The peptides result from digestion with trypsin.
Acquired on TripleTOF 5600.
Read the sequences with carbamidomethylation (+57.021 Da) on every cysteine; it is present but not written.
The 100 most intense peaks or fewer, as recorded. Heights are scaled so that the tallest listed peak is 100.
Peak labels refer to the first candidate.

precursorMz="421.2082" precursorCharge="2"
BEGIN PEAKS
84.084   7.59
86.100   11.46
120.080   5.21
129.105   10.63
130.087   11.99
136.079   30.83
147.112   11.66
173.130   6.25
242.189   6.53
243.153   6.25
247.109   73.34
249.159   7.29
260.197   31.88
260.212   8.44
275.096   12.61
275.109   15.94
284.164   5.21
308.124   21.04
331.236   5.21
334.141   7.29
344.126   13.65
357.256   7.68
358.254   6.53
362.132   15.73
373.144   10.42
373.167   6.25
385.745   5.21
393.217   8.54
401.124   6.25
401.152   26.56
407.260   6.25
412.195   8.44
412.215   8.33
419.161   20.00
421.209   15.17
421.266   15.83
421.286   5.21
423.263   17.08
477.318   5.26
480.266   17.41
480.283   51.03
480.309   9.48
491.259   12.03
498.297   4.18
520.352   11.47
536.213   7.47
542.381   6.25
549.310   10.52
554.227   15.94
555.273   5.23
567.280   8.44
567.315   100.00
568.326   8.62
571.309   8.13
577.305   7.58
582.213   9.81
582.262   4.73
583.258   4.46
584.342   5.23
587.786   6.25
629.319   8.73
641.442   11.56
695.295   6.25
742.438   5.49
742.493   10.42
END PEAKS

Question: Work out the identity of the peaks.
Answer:
| m/z | ion |
|---|---|
| 147.112 | y1 +K |
| 260.197 | y2 +L |
| 423.263 | y3 +Y |
| 480.283 | y4 +G |
| 567.315 | y5 +S |
| 284.164 | y5(2+) |
| 362.132 | b3 +(pyro)-QYS |
| 419.161 | b4 +G |
| 582.213 | b5 +Y |
| 695.295 | b6 +L |
| 130.087 | y1-17 |
| 242.189 | y2-18 |
| 549.310 | y5-18 |
| 344.126 | b3-18 |
| 401.152 | b4-18 |
| 247.109 | a2 |
| 334.141 | a3 |
| 554.227 | a5 |
| 412.195 | precursor-18(2+) |
| 421.209 | precursor(2+) |
| 308.124 | internal-YSG |
| 86.100 | imm(L/I) |
| 136.079 | imm(Y) |

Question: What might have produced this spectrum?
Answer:
1. (pyro)-QYSGYLK (confidence 99%)

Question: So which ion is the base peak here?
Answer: That's y5 at m/z 567.315, in other words the last 5 residues (SGYLK), charge 1+.

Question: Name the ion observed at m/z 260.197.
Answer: m/z 260.197 corresponds to y2, i.e. the last 2 residues (LK), charge 1+.